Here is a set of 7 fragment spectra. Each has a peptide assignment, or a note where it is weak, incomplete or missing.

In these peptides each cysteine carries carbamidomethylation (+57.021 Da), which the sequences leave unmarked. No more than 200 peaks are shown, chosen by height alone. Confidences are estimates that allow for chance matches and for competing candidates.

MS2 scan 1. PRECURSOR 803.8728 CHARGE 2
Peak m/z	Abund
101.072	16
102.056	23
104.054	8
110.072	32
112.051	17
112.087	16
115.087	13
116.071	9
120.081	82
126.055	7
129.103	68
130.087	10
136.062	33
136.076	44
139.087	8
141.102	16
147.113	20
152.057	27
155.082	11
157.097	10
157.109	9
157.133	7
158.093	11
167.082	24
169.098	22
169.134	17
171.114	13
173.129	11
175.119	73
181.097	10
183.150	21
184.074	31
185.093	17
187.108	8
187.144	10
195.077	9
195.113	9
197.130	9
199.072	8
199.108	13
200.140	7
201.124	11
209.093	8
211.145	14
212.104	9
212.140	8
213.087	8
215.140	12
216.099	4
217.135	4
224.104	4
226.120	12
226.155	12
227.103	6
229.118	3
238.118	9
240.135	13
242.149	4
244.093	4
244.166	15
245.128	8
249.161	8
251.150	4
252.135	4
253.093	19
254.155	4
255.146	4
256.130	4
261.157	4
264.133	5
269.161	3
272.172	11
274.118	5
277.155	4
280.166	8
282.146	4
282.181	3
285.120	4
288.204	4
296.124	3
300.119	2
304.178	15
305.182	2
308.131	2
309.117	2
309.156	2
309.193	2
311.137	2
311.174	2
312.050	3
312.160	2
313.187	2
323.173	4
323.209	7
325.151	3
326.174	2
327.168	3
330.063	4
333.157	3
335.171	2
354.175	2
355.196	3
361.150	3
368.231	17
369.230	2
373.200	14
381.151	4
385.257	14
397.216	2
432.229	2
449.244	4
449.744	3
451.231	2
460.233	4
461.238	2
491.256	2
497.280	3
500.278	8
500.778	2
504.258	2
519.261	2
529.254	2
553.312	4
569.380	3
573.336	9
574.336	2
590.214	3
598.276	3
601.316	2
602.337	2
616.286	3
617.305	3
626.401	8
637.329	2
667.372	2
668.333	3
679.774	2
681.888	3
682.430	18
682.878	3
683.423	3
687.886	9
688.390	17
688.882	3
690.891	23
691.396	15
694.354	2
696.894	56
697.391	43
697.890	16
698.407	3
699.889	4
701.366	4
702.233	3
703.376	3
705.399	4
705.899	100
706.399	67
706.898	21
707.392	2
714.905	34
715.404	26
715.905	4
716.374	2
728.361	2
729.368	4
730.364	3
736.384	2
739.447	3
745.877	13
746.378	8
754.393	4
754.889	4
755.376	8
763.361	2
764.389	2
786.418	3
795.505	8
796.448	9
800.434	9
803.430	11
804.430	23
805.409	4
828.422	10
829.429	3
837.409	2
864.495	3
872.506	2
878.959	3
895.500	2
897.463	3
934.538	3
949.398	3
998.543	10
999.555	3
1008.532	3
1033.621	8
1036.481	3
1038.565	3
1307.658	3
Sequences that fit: {"RFS[+79.9663]SSS[+79.9663]LPSLPLR": "low, 50%", "RFS[+79.9663]SS[+79.9663]SLPSLPLR": "very low, 15%", "RFS[+79.9663]S[+79.9663]SSLPSLPLR": "very low, 15%", "RFSSS[+79.9663]S[+79.9663]LPSLPLR": "very low, 10%"}
The doubt is over which residue is modified.
What each peak is for the leading candidate: 112.087 is immonium R-NH3, 120.081 is immonium F, 157.109 is y1-H2O, 158.093 is y1-NH3, 175.119 is y1, 288.204 is y2, 304.178 is b2, 305.182 is b2 isotope, 368.231 is y3-NH3, 373.200 is b3-H3PO4, 385.257 is y3, 460.233 is b4-H3PO4, 461.238 is b4-H3PO4 isotope, 682.430 is y6, 754.889 is precursor-H3PO4++, 795.505 is y7

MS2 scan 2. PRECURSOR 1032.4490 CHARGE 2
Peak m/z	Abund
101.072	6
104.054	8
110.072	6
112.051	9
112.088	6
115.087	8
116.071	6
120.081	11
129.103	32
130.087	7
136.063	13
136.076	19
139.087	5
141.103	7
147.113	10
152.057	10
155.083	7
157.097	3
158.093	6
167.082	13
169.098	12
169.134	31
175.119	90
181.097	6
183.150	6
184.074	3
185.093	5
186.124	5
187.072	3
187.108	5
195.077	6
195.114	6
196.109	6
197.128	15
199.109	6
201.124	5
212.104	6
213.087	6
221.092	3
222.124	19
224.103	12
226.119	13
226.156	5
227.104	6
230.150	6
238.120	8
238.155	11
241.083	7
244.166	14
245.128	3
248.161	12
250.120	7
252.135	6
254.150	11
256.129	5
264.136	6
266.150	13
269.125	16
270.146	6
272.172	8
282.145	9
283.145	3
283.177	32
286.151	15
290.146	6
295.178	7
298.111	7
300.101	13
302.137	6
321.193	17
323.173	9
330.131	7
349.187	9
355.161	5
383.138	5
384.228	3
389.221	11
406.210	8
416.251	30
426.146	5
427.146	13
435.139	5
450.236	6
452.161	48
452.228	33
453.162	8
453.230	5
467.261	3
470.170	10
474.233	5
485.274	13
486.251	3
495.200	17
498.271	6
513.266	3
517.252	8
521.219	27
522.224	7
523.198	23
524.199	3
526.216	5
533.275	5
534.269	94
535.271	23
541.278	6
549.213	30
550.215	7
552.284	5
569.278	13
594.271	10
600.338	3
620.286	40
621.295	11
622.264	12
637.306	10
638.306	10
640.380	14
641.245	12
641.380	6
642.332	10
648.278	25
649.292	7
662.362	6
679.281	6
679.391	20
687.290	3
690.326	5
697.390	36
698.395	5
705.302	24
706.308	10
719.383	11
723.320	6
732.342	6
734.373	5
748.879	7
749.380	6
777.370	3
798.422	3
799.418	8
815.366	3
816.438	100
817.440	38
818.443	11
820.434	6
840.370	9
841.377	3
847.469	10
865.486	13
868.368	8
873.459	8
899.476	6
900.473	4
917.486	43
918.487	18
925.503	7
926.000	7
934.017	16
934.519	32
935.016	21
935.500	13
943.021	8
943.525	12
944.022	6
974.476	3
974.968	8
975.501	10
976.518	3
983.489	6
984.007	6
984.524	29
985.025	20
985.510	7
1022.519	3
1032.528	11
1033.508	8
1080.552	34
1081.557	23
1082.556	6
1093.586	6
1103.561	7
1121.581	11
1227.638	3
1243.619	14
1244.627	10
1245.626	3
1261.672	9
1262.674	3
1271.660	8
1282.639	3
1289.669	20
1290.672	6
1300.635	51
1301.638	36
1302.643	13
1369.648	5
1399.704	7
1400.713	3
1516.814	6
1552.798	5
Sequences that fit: {"[-17.0265]-QGMTS[+79.9663]PVGYYTPGKPFDR": "medium, 70%", "[-17.0265]-QGMT[+79.9663]SPVGYYTPGKPFDR": "very low, 30%"}
The doubt is over which residue is modified.
What each peak is for the leading candidate: 101.072 is immonium Q, 104.054 is immonium M, 112.088 is immonium R-NH3, 120.081 is immonium F, 136.076 is immonium Y, 158.093 is y1-NH3, 175.119 is y1, 238.120 is internal TPG-H2O, 254.150 is internal PVG, 256.129 is internal TPG, 283.177 is internal PGK, 290.146 is y2, 300.101 is b3, 383.138 is b4-H2O, 384.228 is internal TPGK, 470.170 is b5-H3PO4, 534.269 is y4, 535.271 is y4 isotope, 662.362 is y5, 719.383 is y6, 723.320 is b8-H3PO4, 748.879 is y13++, 749.380 is y13++ isotope, 798.422 is y7-H2O, 799.418 is y7-NH3, 816.438 is y7, 817.440 is y7 isotope, 818.443 is y7 2nd isotope, 899.476 is y8-H2O, 900.473 is y8-H2O isotope, 917.486 is y8, 918.487 is y8 isotope, 1080.552 is y9, 1081.557 is y9 isotope, 1082.556 is y9 2nd isotope, 1243.619 is y10, 1244.627 is y10 isotope, 1245.626 is y10 2nd isotope, 1282.639 is y11-H2O, 1300.635 is y11, 1301.638 is y11 isotope, 1302.643 is y11 2nd isotope, 1399.704 is y12, 1400.713 is y12 isotope

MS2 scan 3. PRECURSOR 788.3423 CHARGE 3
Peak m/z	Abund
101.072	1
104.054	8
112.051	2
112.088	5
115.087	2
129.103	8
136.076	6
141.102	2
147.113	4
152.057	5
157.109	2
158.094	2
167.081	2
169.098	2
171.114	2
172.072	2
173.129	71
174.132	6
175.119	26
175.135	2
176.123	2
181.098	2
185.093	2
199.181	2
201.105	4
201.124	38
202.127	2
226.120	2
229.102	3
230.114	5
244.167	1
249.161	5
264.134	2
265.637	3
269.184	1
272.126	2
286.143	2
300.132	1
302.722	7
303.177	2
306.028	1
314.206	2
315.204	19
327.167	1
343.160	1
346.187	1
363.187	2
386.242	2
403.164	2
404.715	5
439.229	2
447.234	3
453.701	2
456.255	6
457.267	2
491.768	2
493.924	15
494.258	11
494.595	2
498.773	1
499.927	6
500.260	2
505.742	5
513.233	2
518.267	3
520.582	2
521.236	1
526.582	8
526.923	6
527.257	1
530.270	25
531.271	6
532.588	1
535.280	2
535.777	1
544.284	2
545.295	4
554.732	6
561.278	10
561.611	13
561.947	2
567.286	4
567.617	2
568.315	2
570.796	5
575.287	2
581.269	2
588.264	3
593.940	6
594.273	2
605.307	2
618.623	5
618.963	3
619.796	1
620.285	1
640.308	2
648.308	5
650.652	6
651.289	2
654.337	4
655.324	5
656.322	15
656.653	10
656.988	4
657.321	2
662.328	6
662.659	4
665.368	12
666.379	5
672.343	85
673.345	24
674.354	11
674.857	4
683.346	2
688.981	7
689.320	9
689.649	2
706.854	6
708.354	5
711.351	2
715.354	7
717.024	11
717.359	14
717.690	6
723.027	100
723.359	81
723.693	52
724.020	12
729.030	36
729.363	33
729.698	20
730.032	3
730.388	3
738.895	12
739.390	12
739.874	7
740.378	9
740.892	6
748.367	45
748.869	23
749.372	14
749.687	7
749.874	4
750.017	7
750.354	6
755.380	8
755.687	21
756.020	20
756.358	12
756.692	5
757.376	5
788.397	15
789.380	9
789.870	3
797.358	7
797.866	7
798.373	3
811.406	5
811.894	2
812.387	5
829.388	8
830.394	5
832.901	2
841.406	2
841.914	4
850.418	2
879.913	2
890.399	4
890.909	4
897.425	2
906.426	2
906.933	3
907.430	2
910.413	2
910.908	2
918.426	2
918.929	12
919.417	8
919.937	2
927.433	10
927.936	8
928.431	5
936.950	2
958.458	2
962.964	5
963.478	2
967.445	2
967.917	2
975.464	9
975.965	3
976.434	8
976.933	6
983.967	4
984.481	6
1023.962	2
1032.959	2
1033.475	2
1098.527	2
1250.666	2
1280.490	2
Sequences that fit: {"SLIGDS[+79.9663]DGGRSASART[+79.9663]PGAGSQR": "low, 55%", "SLIGDSDGGRS[+79.9663]ASART[+79.9663]PGAGSQR": "low, 40%"}
The doubt is over which residue is modified.
What each peak is for the leading candidate: 101.072 is immonium Q, 112.088 is immonium R-NH3, 157.109 is y1-H2O, 158.094 is y1-NH3, 173.129 is a2, 174.132 is a2 isotope, 175.119 is y1, 175.135 is a2 2nd isotope, 176.123 is y1 isotope, 201.124 is b2, 202.127 is b2 isotope, 226.120 is internal PGA, 230.114 is internal ASA, 303.177 is y2, 314.206 is b3, 447.234 is y4, 491.768 is y10-H3PO4++, 518.267 is y5, 535.280 is y11-H3PO4++, 535.777 is y11-H3PO4++ isotope, 570.796 is y12-H3PO4++, 575.287 is y6, 619.796 is y12++, 654.337 is y7-H2O, 655.324 is y7-NH3, 672.343 is y7, 673.345 is y7 isotope, 674.354 is y7 2nd isotope, 706.854 is b15-H3PO4++, 755.380 is y8-H3PO4, 755.687 is precursor-H3PO4+++, 756.020 is precursor-H3PO4+++ isotope, 756.358 is precursor-H3PO4+++ 2nd isotope, 756.692 is precursor-H3PO4+++ 3rd isotope, 797.358 is b16-H3PO4++, 797.866 is b16-H3PO4++ isotope, 798.373 is b16-H3PO4++ 2nd isotope, 890.399 is y18-H3PO4++, 976.434 is y20-H3PO4++, 976.933 is y20-H3PO4++ isotope, 1032.959 is y21-H3PO4++, 1098.527 is b12-H3PO4

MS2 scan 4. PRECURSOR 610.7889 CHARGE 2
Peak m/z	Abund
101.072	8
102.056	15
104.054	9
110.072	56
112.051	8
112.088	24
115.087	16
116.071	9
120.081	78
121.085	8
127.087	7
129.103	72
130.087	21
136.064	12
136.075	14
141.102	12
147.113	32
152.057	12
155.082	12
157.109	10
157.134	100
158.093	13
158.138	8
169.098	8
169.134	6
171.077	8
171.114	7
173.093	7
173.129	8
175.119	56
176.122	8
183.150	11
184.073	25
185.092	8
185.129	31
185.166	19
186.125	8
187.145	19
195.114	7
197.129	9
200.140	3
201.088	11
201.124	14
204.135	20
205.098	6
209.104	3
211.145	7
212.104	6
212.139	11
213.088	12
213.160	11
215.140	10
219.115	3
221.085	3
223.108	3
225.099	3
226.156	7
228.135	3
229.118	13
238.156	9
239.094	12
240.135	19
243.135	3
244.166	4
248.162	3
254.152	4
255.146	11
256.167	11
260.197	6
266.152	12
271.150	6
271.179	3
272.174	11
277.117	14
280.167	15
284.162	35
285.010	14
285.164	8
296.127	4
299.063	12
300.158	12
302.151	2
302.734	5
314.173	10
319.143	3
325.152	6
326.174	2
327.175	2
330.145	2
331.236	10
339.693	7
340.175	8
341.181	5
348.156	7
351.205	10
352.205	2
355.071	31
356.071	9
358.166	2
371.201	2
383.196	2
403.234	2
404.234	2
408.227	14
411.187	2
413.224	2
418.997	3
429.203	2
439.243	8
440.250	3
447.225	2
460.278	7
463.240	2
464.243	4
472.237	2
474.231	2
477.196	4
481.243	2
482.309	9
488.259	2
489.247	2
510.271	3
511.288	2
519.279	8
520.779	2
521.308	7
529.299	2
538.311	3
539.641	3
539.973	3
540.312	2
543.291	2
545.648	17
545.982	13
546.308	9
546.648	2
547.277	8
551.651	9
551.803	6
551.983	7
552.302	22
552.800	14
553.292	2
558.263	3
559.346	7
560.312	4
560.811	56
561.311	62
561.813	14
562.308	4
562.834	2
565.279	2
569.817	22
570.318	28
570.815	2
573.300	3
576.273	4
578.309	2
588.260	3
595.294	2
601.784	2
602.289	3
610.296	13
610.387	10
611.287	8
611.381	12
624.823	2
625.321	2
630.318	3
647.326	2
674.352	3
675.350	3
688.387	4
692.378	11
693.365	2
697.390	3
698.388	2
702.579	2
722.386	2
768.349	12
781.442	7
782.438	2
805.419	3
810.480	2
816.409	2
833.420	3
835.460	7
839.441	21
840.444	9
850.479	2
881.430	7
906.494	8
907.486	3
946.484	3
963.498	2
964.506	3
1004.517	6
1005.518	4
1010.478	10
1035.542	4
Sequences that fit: {"TS[+79.9663]IFGNLGFGK": "fairly high, 90%", "T[+79.9663]SIFGNLGFGK": "very low, 10%"}
The doubt is over which residue is modified.
Monoisotopic mass: 1219.5638 Da
Error: -0.5 ppm
Bonds covered: 7 of 10
What each peak is for the leading candidate: 120.081 is immonium F, 121.085 is immonium F isotope, 129.103 is y1-H2O, 130.087 is y1-NH3, 147.113 is y1, 171.077 is b2-H3PO4, 186.125 is y2-H2O, 204.135 is y2, 284.162 is b3-H3PO4, 285.164 is b3-H3PO4 isotope, 351.205 is y3, 352.205 is y3 isotope, 408.227 is y4, 488.259 is b5-H3PO4, 511.288 is y10-H3PO4++, 521.308 is y5, 601.784 is precursor-H2O++, 602.289 is precursor-NH3++, 692.378 is y7, 839.441 is y8, 840.444 is y8 isotope

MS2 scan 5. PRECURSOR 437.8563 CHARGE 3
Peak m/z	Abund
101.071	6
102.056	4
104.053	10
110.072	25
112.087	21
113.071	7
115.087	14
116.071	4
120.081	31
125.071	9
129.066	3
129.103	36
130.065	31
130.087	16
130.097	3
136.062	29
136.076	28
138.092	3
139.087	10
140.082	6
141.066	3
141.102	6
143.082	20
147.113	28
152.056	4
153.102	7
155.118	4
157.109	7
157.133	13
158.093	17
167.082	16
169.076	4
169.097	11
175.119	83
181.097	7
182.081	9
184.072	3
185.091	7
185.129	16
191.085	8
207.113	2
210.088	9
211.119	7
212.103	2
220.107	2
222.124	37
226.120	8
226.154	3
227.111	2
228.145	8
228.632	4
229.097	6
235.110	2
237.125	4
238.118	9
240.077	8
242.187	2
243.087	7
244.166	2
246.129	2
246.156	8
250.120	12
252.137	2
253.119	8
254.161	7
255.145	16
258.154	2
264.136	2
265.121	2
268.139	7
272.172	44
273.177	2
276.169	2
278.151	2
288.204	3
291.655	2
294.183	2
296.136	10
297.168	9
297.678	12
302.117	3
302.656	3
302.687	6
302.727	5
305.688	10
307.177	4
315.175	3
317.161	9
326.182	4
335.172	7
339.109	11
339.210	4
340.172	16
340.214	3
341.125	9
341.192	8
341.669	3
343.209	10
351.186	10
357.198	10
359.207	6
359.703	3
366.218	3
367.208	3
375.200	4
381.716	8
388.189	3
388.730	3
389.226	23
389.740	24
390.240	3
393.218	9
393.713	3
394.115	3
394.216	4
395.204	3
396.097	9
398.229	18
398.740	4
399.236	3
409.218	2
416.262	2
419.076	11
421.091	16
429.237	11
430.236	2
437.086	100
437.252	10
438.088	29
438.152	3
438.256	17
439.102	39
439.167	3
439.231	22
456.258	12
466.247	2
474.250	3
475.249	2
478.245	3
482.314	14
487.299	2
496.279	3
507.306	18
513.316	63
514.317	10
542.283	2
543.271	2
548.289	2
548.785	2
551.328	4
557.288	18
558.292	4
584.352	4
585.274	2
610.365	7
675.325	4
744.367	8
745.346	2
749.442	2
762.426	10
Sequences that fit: {"TRTPS[+79.9663]IY[+79.9663]SAR": "low, 55%", "TRTPSIY[+79.9663]S[+79.9663]AR": "very low, 15%", "TRTPS[+79.9663]IYS[+79.9663]AR": "very low, 10%"}
The doubt is over which residue is modified.
What each peak is for the leading candidate: 112.087 is immonium R-NH3, 136.076 is immonium Y, 157.109 is y1-H2O, 158.093 is y1-NH3, 175.119 is y1, 228.145 is y2-H2O, 228.632 is b4++, 246.156 is y2, 258.154 is b2, 315.175 is y3-H2O, 341.192 is b3-H2O, 359.207 is b3, 456.258 is b4

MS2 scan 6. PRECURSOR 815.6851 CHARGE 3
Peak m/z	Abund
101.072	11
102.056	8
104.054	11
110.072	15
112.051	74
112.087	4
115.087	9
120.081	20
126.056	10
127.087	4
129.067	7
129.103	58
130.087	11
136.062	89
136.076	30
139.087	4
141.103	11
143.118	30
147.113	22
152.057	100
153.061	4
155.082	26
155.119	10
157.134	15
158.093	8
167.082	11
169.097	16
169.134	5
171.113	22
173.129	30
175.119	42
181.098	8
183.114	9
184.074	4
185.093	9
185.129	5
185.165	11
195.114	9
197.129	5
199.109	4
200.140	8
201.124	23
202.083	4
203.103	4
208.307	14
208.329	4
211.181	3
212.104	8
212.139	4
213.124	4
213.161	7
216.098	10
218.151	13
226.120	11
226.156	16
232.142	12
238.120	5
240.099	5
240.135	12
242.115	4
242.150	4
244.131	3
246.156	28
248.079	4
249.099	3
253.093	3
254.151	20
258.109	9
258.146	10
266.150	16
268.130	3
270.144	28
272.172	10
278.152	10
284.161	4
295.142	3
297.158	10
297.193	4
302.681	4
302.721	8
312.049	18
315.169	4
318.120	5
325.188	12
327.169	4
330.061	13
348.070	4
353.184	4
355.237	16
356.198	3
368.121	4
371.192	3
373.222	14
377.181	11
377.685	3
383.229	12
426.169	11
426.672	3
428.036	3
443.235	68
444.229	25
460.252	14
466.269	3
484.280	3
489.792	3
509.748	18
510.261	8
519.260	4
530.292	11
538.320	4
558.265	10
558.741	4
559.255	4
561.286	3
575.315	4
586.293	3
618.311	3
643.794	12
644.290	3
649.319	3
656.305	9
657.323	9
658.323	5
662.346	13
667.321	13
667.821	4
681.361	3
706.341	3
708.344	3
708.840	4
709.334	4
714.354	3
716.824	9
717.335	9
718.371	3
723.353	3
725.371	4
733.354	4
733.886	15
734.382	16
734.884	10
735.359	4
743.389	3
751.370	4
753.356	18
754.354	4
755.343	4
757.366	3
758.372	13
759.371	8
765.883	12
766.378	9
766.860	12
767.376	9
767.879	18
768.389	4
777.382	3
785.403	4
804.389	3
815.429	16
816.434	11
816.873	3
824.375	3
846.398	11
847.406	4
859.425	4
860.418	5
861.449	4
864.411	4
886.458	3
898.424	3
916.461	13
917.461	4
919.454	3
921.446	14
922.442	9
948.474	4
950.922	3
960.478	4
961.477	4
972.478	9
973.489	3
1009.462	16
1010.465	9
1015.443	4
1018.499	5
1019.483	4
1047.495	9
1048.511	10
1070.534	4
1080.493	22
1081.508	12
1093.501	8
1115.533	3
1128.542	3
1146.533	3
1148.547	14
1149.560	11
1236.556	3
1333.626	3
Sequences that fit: {"KASTT[+79.9663]ISGGMPGVAYS[+79.9663]DTTSPTR": "very low, 25%", "KASTTIS[+79.9663]GGMPGVAYS[+79.9663]DTTSPTR": "very low, 25%", "KAS[+79.9663]TTISGGMPGVAYS[+79.9663]DTTSPTR": "very low, 20%", "KAST[+79.9663]TISGGMPGVAYS[+79.9663]DTTSPTR": "very low, 15%"}
The doubt is over which residue is modified.
What each peak is for the leading candidate: 104.054 is immonium M, 112.087 is immonium R-NH3, 136.076 is immonium Y, 158.093 is y1-NH3, 175.119 is y1, 183.114 is b2-NH3, 200.140 is b2, 270.144 is b3-NH3, 356.198 is y3-NH3, 371.192 is b4-NH3, 373.222 is y3, 460.252 is y4, 662.346 is y6, 667.321 is y13-H3PO4++, 667.821 is y13-H3PO4++ isotope, 777.382 is y7, 846.398 is y8-H3PO4, 847.406 is y8-H3PO4 isotope, 916.461 is b10-H3PO4, 917.461 is b10-H3PO4 isotope, 1009.462 is y9-H3PO4, 1010.465 is y9-H3PO4 isotope, 1070.534 is b12-H3PO4, 1080.493 is y10-H3PO4, 1333.626 is y13-H3PO4

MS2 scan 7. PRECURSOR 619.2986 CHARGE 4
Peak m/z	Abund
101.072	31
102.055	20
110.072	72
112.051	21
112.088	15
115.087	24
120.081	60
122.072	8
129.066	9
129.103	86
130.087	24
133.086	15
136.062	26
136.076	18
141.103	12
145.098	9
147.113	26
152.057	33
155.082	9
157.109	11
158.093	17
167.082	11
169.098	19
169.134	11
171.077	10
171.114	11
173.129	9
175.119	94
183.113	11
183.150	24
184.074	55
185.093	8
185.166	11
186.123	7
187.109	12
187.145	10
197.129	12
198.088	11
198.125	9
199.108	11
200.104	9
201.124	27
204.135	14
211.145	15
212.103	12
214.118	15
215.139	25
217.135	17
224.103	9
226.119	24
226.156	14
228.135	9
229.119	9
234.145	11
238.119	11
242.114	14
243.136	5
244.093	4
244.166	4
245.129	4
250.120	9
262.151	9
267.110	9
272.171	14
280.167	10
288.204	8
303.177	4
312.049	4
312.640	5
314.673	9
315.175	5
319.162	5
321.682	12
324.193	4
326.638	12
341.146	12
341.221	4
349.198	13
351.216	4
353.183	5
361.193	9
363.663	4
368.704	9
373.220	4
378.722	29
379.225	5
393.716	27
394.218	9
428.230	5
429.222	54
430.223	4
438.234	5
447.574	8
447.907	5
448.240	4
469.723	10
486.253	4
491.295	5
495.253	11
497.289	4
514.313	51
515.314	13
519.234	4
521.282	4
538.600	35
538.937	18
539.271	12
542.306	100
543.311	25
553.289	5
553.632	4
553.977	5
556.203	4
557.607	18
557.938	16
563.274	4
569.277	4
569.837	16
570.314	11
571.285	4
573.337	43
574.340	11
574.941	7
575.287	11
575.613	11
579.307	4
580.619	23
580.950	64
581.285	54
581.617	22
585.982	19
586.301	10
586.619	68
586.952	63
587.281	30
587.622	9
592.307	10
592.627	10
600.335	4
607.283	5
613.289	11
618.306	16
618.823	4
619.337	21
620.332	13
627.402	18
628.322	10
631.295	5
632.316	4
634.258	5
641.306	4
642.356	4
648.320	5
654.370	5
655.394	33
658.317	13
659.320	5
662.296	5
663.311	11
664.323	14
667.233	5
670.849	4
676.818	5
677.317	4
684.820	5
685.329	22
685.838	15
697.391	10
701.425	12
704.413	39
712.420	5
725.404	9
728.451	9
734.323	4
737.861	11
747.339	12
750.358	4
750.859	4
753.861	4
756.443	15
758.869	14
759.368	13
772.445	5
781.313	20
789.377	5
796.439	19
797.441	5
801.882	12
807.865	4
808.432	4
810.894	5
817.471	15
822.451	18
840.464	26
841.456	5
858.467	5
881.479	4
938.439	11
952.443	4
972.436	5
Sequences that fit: {"RSANLITPQDSSHEPTS[+79.9663]PTSLR": "fairly high, 85%"}
Monoisotopic mass: 2473.1598 Da
Error: +2.2 ppm
Bonds covered: 10 of 21
What each peak is: 101.072 is immonium Q, 102.055 is immonium E, 110.072 is immonium H, 112.088 is immonium R-NH3, 157.109 is y1-H2O, 158.093 is b3++, 175.119 is y1, 288.204 is y2, 321.682 is y6-H3PO4++, 341.146 is internal PQD, 341.221 is internal NLI, 378.722 is b7++, 379.225 is b7++ isotope, 429.222 is b4, 430.223 is b4 isotope, 469.723 is y8++, 514.313 is a5, 515.314 is a5 isotope, 542.306 is b5, 543.311 is b5 isotope, 573.337 is y5, 574.340 is y5 isotope, 592.307 is b11++, 642.356 is y6-H3PO4, 655.394 is b6, 756.443 is b7, 810.894 is y15-H3PO4++, 840.464 is y8-H3PO4, 938.439 is y8

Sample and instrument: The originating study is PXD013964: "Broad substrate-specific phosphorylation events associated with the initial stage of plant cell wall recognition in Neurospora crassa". Biological source: Neurospora crassa. Cleavage enzyme: trypsin. Run on Q Exactive.